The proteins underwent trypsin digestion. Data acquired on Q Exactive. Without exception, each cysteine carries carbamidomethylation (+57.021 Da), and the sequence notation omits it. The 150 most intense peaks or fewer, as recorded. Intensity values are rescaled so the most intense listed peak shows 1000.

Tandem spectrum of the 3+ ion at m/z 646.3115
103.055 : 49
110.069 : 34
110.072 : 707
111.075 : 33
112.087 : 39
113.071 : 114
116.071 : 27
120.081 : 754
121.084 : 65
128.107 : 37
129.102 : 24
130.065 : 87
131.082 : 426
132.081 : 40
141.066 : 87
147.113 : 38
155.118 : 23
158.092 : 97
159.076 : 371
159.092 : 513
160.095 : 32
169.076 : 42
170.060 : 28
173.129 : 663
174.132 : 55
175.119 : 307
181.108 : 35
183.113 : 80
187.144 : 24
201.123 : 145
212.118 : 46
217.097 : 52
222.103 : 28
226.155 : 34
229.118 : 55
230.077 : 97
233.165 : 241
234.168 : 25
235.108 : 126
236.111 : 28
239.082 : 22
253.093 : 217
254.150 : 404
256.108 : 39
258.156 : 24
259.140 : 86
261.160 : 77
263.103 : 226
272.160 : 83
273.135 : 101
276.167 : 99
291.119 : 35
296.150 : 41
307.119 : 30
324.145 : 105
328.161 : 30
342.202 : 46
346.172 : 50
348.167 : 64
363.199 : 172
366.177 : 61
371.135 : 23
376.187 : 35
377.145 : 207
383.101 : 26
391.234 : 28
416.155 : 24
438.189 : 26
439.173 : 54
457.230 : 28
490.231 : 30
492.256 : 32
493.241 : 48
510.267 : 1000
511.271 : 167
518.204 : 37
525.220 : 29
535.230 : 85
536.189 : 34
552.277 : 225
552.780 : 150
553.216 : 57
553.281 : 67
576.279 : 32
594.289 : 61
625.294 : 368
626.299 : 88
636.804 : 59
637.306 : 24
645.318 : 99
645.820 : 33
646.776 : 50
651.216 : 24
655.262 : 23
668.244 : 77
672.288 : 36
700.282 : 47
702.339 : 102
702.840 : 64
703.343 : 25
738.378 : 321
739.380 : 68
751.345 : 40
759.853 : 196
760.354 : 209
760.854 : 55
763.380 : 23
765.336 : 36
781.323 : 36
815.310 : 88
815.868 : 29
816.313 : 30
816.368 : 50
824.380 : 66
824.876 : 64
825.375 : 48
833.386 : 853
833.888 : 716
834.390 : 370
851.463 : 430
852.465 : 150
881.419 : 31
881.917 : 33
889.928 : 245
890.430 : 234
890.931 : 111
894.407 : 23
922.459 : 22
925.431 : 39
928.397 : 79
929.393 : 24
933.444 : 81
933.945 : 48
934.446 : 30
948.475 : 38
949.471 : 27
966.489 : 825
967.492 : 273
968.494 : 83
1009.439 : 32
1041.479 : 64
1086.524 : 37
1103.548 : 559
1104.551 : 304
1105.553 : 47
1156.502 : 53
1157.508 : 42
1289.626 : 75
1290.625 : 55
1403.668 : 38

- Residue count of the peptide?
  16 residues in total.

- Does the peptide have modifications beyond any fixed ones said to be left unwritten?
  Nope.

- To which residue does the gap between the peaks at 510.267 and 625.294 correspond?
  The spacing comes out at 115.027. That corresponds to aspartate (D), residue mass 115.027.

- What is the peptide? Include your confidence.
  1) ASIFDNWHDLLDFSTR (very strong, 99%)

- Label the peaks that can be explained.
  110.072 immonium H, 111.075 immonium H+i, 112.087 immonium R-NH3, 120.081 immonium F, 121.084 immonium F+i, 131.082 a(2), 141.066 b(2)-H2O, 158.092 y(1)-NH3, 159.076 b(2), 159.092 immonium W, 160.095 immonium W+i, 173.129 internal SI-CO, 174.132 internal SI-CO+i, 175.119 y(1), 183.113 internal SI-H2O, 201.123 internal SI, 217.097 internal FS-H2O, 229.118 internal DL, 230.077 internal DN, 233.165 internal IF-CO, 234.168 internal IF-CO+i, 235.108 internal FS, 236.111 internal FS+i, 253.093 internal HD, 254.150 b(3)-H2O, 258.156 y(2)-H2O, 259.140 y(2)-NH3, 261.160 internal IF, 263.103 internal FD, 272.160 b(3), 276.167 y(2), 296.150 internal WH-CO, 324.145 internal WH, 342.202 internal DLL, 346.172 y(3)-NH3, 363.199 y(3), 366.177 internal HDL, 376.187 internal IFD, 377.145 internal FDN, 416.155 internal DNW, 438.189 internal NWH, 439.173 internal WHD, 457.230 internal DLLD, 490.231 internal IFDN, 492.256 y(4)-H2O, 493.241 y(4)-NH3, 510.267 y(4), 511.271 y(4)+i, 552.277 y(9)^2, 552.780 y(9)^2+i, 553.216 internal DNWH, 553.281 y(9)^2+2i, 625.294 y(5), 626.299 y(5)+i, 636.804 y(10)-NH3^2, 637.306 y(10)-NH3^2+i, 702.339 y(11)^2, 702.840 y(11)^2+i, 703.343 y(11)^2+2i, 738.378 y(6), 739.380 y(6)+i, 751.345 y(12)-NH3^2, 759.853 y(12)^2, 760.354 y(12)^2+i, 760.854 y(12)^2+2i, 816.368 b(7)-H2O, 824.380 y(13)-H2O^2, 824.876 y(13)-H2O^2+i, 825.375 y(13)-H2O^2+2i, 833.386 y(13)^2, 833.888 y(13)^2+i, 834.390 y(13)^2+2i, 851.463 y(7), 852.465 y(7)+i, 881.419 y(14)-NH3^2, 881.917 y(14)-NH3^2+i, 889.928 y(14)^2, 890.430 y(14)^2+i, 890.931 y(14)^2+2i, 933.444 y(15)^2, 933.945 y(15)^2+i, 934.446 y(15)^2+2i, 948.475 y(8)-H2O, 949.471 y(8)-H2O+i, 966.489 y(8), 967.492 y(8)+i, 968.494 y(8)+2i, 1086.524 y(9)-NH3, 1103.548 y(9), 1104.551 y(9)+i, 1105.553 y(9)+2i, 1289.626 y(10), 1290.625 y(10)+i, 1403.668 y(11)

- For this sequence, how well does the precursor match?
  Calc. m/z 646.3111, error +0.6 ppm.

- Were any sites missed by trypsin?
  There are none.